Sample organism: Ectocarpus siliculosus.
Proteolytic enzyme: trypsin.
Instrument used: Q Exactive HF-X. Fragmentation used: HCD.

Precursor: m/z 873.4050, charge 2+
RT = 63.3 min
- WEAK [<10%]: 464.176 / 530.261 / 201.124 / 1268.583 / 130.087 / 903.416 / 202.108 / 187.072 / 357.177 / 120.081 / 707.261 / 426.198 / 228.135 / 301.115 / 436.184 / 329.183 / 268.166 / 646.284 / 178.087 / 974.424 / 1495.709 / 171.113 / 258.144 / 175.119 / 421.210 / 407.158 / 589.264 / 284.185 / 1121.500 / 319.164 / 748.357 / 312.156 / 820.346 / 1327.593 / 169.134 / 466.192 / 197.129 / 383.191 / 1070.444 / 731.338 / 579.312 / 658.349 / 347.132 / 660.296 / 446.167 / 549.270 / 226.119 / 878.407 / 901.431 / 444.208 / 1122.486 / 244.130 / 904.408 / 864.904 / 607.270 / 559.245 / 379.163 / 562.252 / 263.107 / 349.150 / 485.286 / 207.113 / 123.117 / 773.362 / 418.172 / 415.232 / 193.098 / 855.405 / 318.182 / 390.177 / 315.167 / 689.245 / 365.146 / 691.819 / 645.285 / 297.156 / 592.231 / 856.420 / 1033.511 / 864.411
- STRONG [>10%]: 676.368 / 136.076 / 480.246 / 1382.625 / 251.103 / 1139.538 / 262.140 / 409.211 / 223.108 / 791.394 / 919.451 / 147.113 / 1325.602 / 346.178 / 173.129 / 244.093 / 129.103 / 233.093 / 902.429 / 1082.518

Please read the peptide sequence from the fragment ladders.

Taking the precursor at m/z 873.4050 with its charge of 2+, we get a neutral mass of 1744.795 Da.

y-ion ladder, read starting at the C-terminus, from H2O plus a proton (19.018):
y1 147.113: +128.095 = K
y2 262.140: +115.027 = D
y3 409.211: +147.071 = F
y4 480.246: +71.035 = A
y5 579.312: +99.066 = V
y6 676.368: +97.056 = P
y7 791.394: +115.026 = D
y8 919.451: +128.057 = Q
y9 1082.518: +163.067 = Y
y10 1139.538: +57.020 = G
y11 1268.583: +129.045 = E
y12 1325.602: +57.019 = G
y13 1382.625: +57.023 = G
y14 1495.709: +113.084 = L/I
Final y -> MH+: 250.09 = a gap that may be S + Y (this step gives no order)

The b-ion series, read from the N-terminus, with a start of 1.007 (one proton):
b2 251.103: +250.096 = a gap that may be S + Y (this step gives no order)
b4 421.210: +170.107 = a gap that may be A + V, or G + L/I (this step gives no order)
b(n) 607.270: +186.060 = a gap that may be W, or A + D, or E + G (this step gives no order)
b(n) 1070.444: +463.174 = a stretch that the mass alone does not identify

Together the steps give [gap 250.096]LGGEGYQDPVAFDK, with each open stretch written as its mass. L is written for L/I.

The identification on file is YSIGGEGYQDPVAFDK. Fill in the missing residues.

Gap 250.096 -> YS (250.095)
Peptide mass: 1744.794 Da (calculated).

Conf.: 0.99
Peak labels: {"y1 +K": 147.113, "y2 +D": 262.140, "y3 +F": 409.211, "y4 +A": 480.246, "y5 +V": 579.312, "y6 +P": 676.368, "y7 +D": 791.394, "y8 +Q": 919.451, "y9 +Y": 1082.518, "y10 +G": 1139.538, "y11 +E": 1268.583, "y12 +G": 1325.602, "y13 +G": 1382.625, "y13²⁺": 691.819, "y14 +I": 1495.709, "y14²⁺": 748.357, "b2 +YS": 251.103, "b4 +IG": 421.210, "b6 +GE": 607.270, "b10": 1070.444, "y1-H2O": 129.103, "y1-NH3": 130.087, "y2-H2O": 244.130, "y8-NH3": 902.429, "b2-H2O": 233.093, "b3-H2O": 346.178, "b6-H2O": 589.264, "b7-H2O": 646.284, "a2": 223.108, "internal-PV-CO": 169.134, "internal-IG": 171.113, "internal-SI-CO": 173.129, "internal-GE": 187.072, "internal-PV": 197.129, "internal-SI": 201.124, "internal-IGG": 228.135, "internal-QD": 244.093, "internal-SIG": 258.144, "internal-PVA": 268.166, "internal-GGEG": 301.115, "internal-DPV": 312.156, "internal-SIGG": 315.167, "internal-VAF": 318.182, "internal-GYQ": 349.150, "internal-IGGE": 357.177, "internal-DPVA": 383.191, "internal-YQD": 407.158, "internal-PVAF": 415.232, "internal-GYQD": 464.176, "internal-PVAFD": 530.261, "imm(F)": 120.081, "imm(Y)": 136.076}